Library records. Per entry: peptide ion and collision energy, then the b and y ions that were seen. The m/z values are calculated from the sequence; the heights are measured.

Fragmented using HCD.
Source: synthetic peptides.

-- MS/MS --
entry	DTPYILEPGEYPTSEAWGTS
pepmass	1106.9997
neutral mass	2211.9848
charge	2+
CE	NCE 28
M/Z | Relative | label
207.098 | 11.00 | y2
217.082 | 6.00 | b2
314.135 | 6.00 | b3
450.198 | 28.00 | y4
477.198 | 60.01 | b4
521.235 | 6.00 | y5
590.282 | 70.02 | b5
650.278 | 5.00 | y6
703.366 | 62.99 | b6
832.409 | 100.00 | b7
935.411 | 52.98 | y9
986.483 | 6.00 | b9
1098.474 | 35.01 | y10
1115.526 | 13.00 | b10
1278.589 | 14.00 | b11
1381.591 | 77.00 | y13

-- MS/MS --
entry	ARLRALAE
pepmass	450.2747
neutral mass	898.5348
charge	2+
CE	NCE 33
M/Z | Relative | label
148.060 | 100.00 | y1
219.098 | 88.23 | y2
228.146 | 13.23 | b2
249.169 | 38.23 | b4^2+
284.688 | 17.65 | b5^2+
341.230 | 27.93 | b3
376.748 | 42.65 | b7^2+
403.219 | 1.47 | y4
414.756 | 14.71 | y7^2+
497.331 | 4.41 | b4
559.320 | 14.71 | y5
672.404 | 70.61 | y6
681.452 | 2.94 | b6

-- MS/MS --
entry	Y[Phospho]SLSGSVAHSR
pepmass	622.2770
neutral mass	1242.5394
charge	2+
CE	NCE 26
M/Z | Relative | label
175.119 | 6.00 | y1
262.151 | 25.00 | y2
328.677 | 1.00 | y6^2+
331.069 | 28.00 | b2
357.188 | 1.00 | y7^2+
399.210 | 26.00 | y3
400.704 | 26.00 | y8^2+
444.153 | 9.00 | b3
457.246 | 52.00 | y9^2+
470.247 | 43.99 | y4
500.762 | 26.00 | y10^2+
531.185 | 15.00 | b4
569.315 | 18.01 | y5
588.207 | 4.00 | b5
656.347 | 18.01 | y6
675.239 | 3.00 | b6
713.369 | 74.02 | y7
774.307 | 4.00 | b7
800.401 | 100.00 | y8
845.344 | 3.00 | b8
913.485 | 12.00 | y9
982.403 | 13.00 | b9
1069.435 | 1.00 | b10

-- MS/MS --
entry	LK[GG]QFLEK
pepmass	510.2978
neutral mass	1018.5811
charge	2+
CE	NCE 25
M/Z | Relative | label
147.113 | 56.98 | y1
276.155 | 27.00 | y2
356.229 | 29.00 | b2
389.239 | 13.00 | y3
453.756 | 41.99 | y6^2+
484.288 | 18.01 | b3
536.308 | 21.00 | y4
631.356 | 13.00 | b4
664.366 | 100.00 | y5
744.440 | 25.00 | b5
873.483 | 34.01 | b6
906.504 | 33.01 | y6

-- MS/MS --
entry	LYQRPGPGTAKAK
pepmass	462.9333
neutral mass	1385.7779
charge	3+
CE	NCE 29
M/Z | Relative | label
147.113 | 5.00 | y1
218.150 | 9.00 | y2
277.155 | 6.00 | b2
281.161 | 3.00 | b4^2+
336.706 | 2.00 | y7^2+
346.245 | 3.00 | y3
413.743 | 1.00 | y9^2+
417.282 | 2.00 | y4
491.793 | 13.00 | y10^2+
518.330 | 1.00 | y5
555.823 | 100.00 | y11^2+
561.314 | 2.00 | b4
575.351 | 2.00 | y6
620.844 | 1.00 | b12^2+
637.354 | 99.02 | y12^2+
672.404 | 2.00 | y7
715.389 | 4.00 | b6
729.425 | 1.00 | y8
826.478 | 7.00 | y9

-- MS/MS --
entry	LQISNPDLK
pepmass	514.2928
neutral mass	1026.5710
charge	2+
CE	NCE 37
M/Z | Relative | label
147.113 | 17.00 | y1
242.150 | 81.98 | b2
260.197 | 66.02 | y2
355.234 | 3.00 | b3
375.224 | 7.00 | y3
472.277 | 100.00 | y4
586.320 | 15.00 | y5
673.352 | 48.00 | y6
786.436 | 56.98 | y7
914.494 | 4.00 | y8

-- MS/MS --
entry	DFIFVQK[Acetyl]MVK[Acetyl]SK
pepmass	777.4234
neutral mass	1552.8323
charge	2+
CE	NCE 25
M/Z | Relative | label
147.113 | 9.00 | y1
234.145 | 35.01 | y2
263.103 | 75.00 | b2
376.187 | 74.02 | b3
404.250 | 48.00 | y3
466.765 | 9.00 | y7^2+
503.319 | 24.00 | y4
516.299 | 11.00 | y8^2+
523.255 | 43.99 | b4
589.834 | 34.01 | y9^2+
622.324 | 21.00 | b5
634.359 | 31.01 | y5
646.376 | 27.00 | y10^2+
750.382 | 3.00 | b6
804.465 | 37.01 | y6
920.488 | 18.01 | b7
932.523 | 100.00 | y7
1031.592 | 75.00 | y8
1051.528 | 14.00 | b8
1150.597 | 13.00 | b9
1178.660 | 96.00 | y9
1291.744 | 9.00 | y10
1320.702 | 11.00 | b10

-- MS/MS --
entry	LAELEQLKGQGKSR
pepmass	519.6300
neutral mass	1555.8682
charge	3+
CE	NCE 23
M/Z | Relative | label
185.128 | 32.01 | b2
314.171 | 12.00 | b3
316.677 | 2.00 | y6^2+
380.725 | 4.00 | y7^2+
427.255 | 3.00 | b4
437.267 | 3.00 | y8^2+
447.267 | 2.00 | y4
501.296 | 9.00 | y9^2+
556.298 | 2.00 | b5
565.817 | 28.00 | y10^2+
622.359 | 35.01 | y11^2+
632.347 | 4.00 | y6
686.881 | 100.00 | y12^2+
722.399 | 50.00 | y13^2+

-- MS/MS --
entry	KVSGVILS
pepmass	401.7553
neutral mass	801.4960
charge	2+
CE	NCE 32
M/Z | Relative | label
106.050 | 52.98 | y1
219.134 | 29.00 | y2
228.171 | 6.00 | b2
315.203 | 13.00 | b3
372.224 | 6.00 | b4
471.293 | 89.99 | b5
575.340 | 2.00 | y6
584.377 | 100.00 | b6
697.461 | 6.00 | b7

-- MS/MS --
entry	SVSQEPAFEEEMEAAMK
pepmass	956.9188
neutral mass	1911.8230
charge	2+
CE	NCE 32
M/Z | Relative | label
147.113 | 12.00 | y1
187.108 | 56.01 | b2
274.140 | 9.00 | b3
278.153 | 12.00 | y2
349.190 | 12.00 | y3
402.198 | 10.00 | b4
420.228 | 23.00 | y4
531.241 | 25.00 | b5
549.270 | 15.00 | y5
607.757 | 2.00 | y10^2+
680.311 | 16.00 | y6
691.802 | 20.00 | y12^2+
809.353 | 12.00 | y7
846.399 | 2.00 | b8
938.396 | 20.00 | y8
1067.438 | 26.00 | y9
1214.507 | 22.00 | y10
1285.544 | 12.00 | y11
1364.568 | 3.00 | b12
1382.597 | 100.00 | y12
1511.639 | 11.00 | y13